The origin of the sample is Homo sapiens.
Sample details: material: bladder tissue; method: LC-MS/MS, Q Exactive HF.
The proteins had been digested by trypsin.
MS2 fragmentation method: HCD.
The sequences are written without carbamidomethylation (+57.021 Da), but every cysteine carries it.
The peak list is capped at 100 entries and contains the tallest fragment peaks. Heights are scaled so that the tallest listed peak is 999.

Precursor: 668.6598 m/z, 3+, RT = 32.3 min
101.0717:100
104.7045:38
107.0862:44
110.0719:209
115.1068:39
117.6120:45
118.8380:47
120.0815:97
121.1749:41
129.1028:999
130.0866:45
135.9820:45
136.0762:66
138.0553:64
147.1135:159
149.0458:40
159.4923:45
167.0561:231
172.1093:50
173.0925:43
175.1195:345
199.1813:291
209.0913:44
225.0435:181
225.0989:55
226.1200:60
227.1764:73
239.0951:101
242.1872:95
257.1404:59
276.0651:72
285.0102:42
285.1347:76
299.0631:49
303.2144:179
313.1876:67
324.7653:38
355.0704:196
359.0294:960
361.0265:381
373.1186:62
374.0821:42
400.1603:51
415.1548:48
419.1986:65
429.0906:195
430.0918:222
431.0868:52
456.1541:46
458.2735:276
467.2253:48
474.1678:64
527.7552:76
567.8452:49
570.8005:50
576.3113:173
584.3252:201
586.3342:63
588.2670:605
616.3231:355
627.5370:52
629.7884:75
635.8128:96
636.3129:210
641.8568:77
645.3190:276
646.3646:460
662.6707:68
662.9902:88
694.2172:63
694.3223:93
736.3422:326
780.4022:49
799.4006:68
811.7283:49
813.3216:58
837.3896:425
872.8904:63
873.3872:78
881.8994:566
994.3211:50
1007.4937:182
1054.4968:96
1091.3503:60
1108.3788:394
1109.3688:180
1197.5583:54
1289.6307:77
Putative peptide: KLPCDTPGQGLTCSGEKR [secure, 99%]
Formula: C81H138N26O29S2 | Theoretical neutral mass: 2002.9564 Da | Intensity explained: 33% | Protein match: Nuclear receptor coactivator 3 (NCOA3, Q9Y6Q9) | Taxon: Homo sapiens
Assignments:
y16+++	588.2670
y16++	881.8994
y7	837.3896
y1	175.1195
y6	736.3422
y12++	645.3190
y12-H2O++	636.3129
y9	1007.4937
y2	303.2144
y5	576.3113
imm(Q)	101.0717
b10	1054.4968
b2	242.1872
parent-NH3+++	662.9902
y16-NH3++	873.3872
y12	1289.6307
b10++	527.7552
y7++	419.1986
int(PCDT)	474.1678
y16-H2O++	872.8904
int(PCD)	373.1186
y8-NH3++	467.2253